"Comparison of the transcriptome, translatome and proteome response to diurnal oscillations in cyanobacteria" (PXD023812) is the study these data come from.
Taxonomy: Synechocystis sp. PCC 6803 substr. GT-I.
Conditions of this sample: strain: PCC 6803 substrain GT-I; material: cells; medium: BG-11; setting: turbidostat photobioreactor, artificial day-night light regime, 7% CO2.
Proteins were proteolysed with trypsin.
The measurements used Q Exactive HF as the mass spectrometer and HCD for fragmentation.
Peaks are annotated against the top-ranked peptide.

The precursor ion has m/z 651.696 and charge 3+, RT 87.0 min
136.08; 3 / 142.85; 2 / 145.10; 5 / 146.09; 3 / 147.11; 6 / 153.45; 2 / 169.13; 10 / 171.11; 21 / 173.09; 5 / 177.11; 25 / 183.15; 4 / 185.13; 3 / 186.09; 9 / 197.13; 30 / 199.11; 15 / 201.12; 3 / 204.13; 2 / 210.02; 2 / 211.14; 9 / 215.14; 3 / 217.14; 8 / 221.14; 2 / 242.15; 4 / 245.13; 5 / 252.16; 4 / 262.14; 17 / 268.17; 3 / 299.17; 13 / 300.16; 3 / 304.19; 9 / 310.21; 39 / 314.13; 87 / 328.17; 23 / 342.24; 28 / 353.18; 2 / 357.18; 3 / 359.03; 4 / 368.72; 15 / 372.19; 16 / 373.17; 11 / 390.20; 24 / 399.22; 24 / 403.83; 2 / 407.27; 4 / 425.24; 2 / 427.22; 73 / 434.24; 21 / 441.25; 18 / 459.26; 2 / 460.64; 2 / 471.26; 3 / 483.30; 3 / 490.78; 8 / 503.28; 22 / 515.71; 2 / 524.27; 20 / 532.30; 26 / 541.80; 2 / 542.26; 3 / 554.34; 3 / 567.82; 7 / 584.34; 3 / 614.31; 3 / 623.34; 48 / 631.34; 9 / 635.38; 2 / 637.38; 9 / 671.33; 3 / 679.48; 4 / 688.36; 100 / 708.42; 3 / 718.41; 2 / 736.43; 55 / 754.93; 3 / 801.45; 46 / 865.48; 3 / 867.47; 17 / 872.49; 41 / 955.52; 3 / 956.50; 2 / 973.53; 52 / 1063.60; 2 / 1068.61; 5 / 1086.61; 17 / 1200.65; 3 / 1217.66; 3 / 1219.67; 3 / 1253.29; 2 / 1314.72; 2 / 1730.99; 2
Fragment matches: 147.11 -> y1 +K; 262.14 -> y2 +D; 390.20 -> y3 +Q; 503.28 -> y4 +I; 631.34 -> y5 +Q; 688.36 -> y6 +G; 801.45 -> y7 +L; 872.49 -> y8 +A; 973.53 -> y9 +T; 1086.61 -> y10 +L; 1217.66 -> y11 +M; 199.11 -> b2 +[Delta:H(2)C(2)]-TA; 314.13 -> b3 +D; 427.22 -> b4 +I; 524.27 -> b5 +P; 623.34 -> b6 +V; 736.43 -> b7 +L; 867.47 -> b8 +M; 372.19 -> y3-18; 373.17 -> y3-17; 614.31 -> y5-17; 671.33 -> y6-17; 955.52 -> y9-18; 956.50 -> y9-17; 1068.61 -> y10-18; 754.93 -> y14-18^2; 718.41 -> b7-18; 171.11 -> a2; 399.22 -> a4; 145.10 -> int(TA-28); 169.13 -> int(PV-28); 173.09 -> int(TA); 183.15 -> int(IP-28); 185.13 -> int(AL); 186.09 -> int(GQ); 197.13 -> int(PV); 211.14 -> int(IP); 215.14 -> int(LT); 217.14 -> int(LM-28); 242.15 -> int(QI); 245.13 -> int(LM); 299.17 -> int(LGQ); 300.16 -> int(ADI); 310.21 -> int(IPV); 357.18 -> int(IQD); 425.24 -> int(DIPV); 441.25 -> int(PVLM); 554.34 -> int(PVLML)
Peptide: [Delta:H(2)C(2)]-TADIPVLMLTALGQIQDK
Conf.: 0.90
Intensity explained: 78%
Protein match: DNA-binding dual master transcriptional regulator RpaA (rpaA, Q55890)
Protein positions: 73-90
Precursor neutral mass: 1952.066 Da
Residues the ladder does not order: T1-A2